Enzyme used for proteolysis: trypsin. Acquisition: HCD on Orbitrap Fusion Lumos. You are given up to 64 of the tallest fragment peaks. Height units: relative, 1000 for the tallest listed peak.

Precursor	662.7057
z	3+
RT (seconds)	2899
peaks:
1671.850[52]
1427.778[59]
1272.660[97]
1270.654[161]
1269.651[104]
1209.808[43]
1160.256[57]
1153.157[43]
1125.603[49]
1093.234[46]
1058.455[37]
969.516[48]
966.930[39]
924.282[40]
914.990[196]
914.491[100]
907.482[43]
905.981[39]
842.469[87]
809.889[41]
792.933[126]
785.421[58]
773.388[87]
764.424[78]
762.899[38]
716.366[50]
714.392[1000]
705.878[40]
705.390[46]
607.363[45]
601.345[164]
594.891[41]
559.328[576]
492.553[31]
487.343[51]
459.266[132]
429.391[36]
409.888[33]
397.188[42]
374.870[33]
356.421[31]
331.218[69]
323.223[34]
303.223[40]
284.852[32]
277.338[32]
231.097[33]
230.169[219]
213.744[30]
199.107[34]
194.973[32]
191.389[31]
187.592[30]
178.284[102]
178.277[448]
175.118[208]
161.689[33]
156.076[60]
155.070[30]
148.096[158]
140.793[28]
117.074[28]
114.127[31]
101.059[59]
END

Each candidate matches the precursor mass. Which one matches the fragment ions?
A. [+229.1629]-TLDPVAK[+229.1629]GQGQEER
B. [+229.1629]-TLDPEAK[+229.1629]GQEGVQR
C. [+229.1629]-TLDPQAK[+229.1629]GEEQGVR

B
Matches among the b and y ions: 5 for A, 14 for B and 7 for C.

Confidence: very strong
What each peak is:
175.118,y1+
230.169,intact tag
303.223,a1+
331.218,b1+
459.266,y4+
559.328,b3+
601.345,y9++
607.363,b7++
705.390,y11-H2O++
705.878,y11-NH3++
714.392,y11++
716.366,y6+
762.899,y12-H2O++
764.424,b10++
773.388,y7+
785.421,b5+
792.933,b11++
842.469,b12++
1427.778,y11+